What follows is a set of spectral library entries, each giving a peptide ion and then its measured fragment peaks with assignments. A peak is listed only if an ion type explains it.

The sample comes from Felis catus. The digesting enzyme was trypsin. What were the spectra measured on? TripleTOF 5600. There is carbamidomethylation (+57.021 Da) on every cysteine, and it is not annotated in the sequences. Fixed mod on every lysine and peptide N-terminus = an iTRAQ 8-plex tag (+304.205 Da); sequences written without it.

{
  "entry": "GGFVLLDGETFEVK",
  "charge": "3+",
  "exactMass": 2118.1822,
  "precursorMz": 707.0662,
  "m_z": [665.391, 566.322, 778.469, 451.315, 550.385, 419.252, 538.325, 679.419, 637.393, 891.575, 221.128, 362.230, 249.123, 826.495, 1006.606, 305.211, 1192.655, 229.120, 661.414, 187.070, 1063.618, 270.108, 927.553, 1275.699, 231.110, 288.116, 342.202, 286.138],
  "intensity": [100, 70, 69, 56, 28, 19, 19, 18, 15, 14, 13, 11, 11, 10, 9, 9, 9, 9, 8, 8, 6, 5, 5, 5, 5, 4, 4, 4],
  "label": ["b4", "b3", "b5", "y1", "y2", "b2", "a3", "y3", "a4", "b6", "internal TF-28", "b1", "internal TF", "y4", "b7", "cleaved tag", "b9", "internal LD", "y3-18", "internal GE", "b8", "internal GET-18", "y5", "b10-18", "internal TF-18", "internal GET", "internal LLD", "internal LDG"]
}
Conf.: 0.99

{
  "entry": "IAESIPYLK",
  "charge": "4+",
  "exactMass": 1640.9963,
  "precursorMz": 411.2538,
  "m_z": [451.312, 418.292, 564.397, 687.387, 305.208, 489.326, 136.076, 618.376, 824.506, 800.471, 390.307, 705.416, 727.470],
  "intensity": [100, 78, 40, 40, 33, 30, 27, 23, 14, 9, 8, 7, 7],
  "label": ["y1", "b1", "y2", "b4-18", "cleaved tag", "b2", "imm Y", "b3", "y4", "b5-18", "a1", "b4", "y3"]
}
Conf.: 0.99

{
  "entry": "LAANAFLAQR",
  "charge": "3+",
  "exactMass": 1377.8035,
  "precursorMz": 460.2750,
  "m_z": [418.295, 489.332, 487.302, 374.216, 634.374, 175.120, 674.412, 560.367, 305.212, 705.412, 390.299, 158.094, 357.191, 286.154, 200.104, 745.456, 303.179, 819.455, 257.127, 470.271, 332.198],
  "intensity": [100, 94, 61, 55, 51, 40, 34, 31, 27, 14, 14, 13, 12, 12, 11, 10, 9, 9, 7, 7, 6],
  "label": ["b1", "b2", "y4", "y3", "y5", "y1", "b4", "b3", "cleaved tag", "y6", "a1", "y1-17", "y3-17", "y2-17", "internal AQ", "b5", "y2", "y7", "internal AAN", "y4-17", "internal AFL"]
}
Conf.: 0.99

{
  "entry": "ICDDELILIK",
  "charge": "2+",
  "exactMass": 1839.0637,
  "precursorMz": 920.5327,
  "m_z": [451.316, 1050.527, 1163.602, 1276.674, 677.480, 937.427, 808.374, 1389.773, 564.393, 1422.770, 693.354, 390.300, 790.578, 1032.688],
  "intensity": [100, 42, 38, 37, 35, 28, 28, 27, 25, 19, 19, 15, 13, 11],
  "label": ["y1", "b6", "b7", "b8", "y3", "b5", "b4", "b9", "y2", "y9", "b3", "a1", "y4", "y6"]
}
Conf.: 0.99